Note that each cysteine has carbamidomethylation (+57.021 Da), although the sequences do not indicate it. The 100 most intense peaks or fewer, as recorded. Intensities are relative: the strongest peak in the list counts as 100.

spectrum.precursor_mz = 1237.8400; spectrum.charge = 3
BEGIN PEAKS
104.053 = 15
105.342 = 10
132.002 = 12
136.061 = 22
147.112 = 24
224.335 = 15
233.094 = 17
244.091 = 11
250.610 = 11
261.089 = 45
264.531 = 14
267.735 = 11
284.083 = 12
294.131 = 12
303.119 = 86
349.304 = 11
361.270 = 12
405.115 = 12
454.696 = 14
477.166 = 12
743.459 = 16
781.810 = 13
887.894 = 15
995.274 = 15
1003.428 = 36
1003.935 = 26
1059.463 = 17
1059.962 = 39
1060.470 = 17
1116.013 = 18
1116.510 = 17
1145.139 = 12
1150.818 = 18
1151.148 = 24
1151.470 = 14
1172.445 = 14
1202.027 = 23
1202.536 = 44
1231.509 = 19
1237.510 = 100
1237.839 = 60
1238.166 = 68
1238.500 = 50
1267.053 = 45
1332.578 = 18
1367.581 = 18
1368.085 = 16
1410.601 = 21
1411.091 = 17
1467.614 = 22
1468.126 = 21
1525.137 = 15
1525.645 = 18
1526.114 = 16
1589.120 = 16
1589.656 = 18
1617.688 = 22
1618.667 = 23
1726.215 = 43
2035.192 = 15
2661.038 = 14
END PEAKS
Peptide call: MESEGGADDSAEEGDLLDDDDN[Deamidated]EDRGDDQLELIK, fair; alternatively MESEGGADDSAEEGDLLDDDDNEDRGDDQLELIK picked at isotope +1, speculative
A deamidated peptide is hard to tell from a heavier isotope of the unmodified one.
Protein match: Heterogeneous nuclear ribonucleoproteins C1/C2 (HNRNPC, P07910) | Organism: Homo sapiens | Measured neutral mass: 3710.498 Da
Ions assigned (top candidate): 147.11 (y1) | 743.46 (y6) | 1003.43 (y17 2+) | 1059.96 (y18 2+) | 1202.54 (y21 2+) | 1267.05 (y22 2+) | 1410.60 (y25 2+) | 1589.66 (y29 2+) | 1726.22 (y32 2+) | 1151.15 (y32 3+) | 261.09 (b2) | 477.17 (b4) | 233.09 (a2) | 1237.84 (prec 3+) | 244.09 (internal EGG) | 104.05 (immonium M) | 1003.94 (y17 2+ M+1) | 1060.47 (y18 2+ M+1) | 1238.17 (prec 3+ M+1) | 1238.50 (prec 3+ M+2) | 1411.09 (y25 2+ M+1)

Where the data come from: This one is from Homo sapiens. Conditions of this sample: strain: K562; material: nuclei; treatment: UV crosslinking; dose: 0.4 J/cm2 UVC; extract: serial poly(A) RNA interactome capture; method: nanoLC-MS/MS Q Exactive Plus, data-dependent; fraction: strong anion exchange pH 3. Digestion was done with trypsin. The fragments were produced by HCD.